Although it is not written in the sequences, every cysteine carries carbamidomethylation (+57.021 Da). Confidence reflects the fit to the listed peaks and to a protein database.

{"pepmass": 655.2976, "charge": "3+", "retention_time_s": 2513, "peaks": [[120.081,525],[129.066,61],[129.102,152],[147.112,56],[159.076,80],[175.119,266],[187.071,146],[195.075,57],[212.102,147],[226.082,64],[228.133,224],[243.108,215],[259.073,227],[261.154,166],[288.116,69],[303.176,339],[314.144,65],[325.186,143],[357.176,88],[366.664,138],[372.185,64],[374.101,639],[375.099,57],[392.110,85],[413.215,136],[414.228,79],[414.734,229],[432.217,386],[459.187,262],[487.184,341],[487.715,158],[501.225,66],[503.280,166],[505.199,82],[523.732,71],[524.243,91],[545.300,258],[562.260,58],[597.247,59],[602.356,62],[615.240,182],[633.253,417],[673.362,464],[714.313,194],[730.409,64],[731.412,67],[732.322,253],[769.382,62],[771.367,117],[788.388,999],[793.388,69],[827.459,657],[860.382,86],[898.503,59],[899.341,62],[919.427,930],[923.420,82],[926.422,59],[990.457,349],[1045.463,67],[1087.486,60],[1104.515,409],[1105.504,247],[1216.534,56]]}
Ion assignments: 175.12 is y1 | 303.18 is y2 | 432.22 is y3 | 545.30 is y4 | 673.36 is y5 | 788.39 is y6 | 919.43 is y7 | 990.46 is y8 | 1104.52 is y9 | 392.11 is b3 | 505.20 is b4 | 633.25 is b5 | 732.32 is b6 | 860.38 is b7 | 1045.46 is b9 | 771.37 is y6-NH3 | 1087.49 is y9-NH3 | 259.07 is b2-H2O | 374.10 is b3-H2O | 487.18 is b4-H2O | 615.24 is b5-H2O | 714.31 is b6-H2O | 228.13 is internal QV | 243.11 is internal QN | 314.14 is internal QNA | 357.18 is internal DLQ | 413.22 is internal VQNA
Likeliest peptide: EM[Oxidation]DLQVQNAMDQLEQR 99%
Modifications: oxidation on M2; Theoretical neutral mass: 1962.8775 Da; Matched intensity: 63%; Protein: Inhibitor of growth protein 3 (ING3, Q9NXR8); Precursor neutral mass: 1962.871 Da

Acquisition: organism=Homo sapiens. Digested with trypsin. Fragmentation technique: HCD.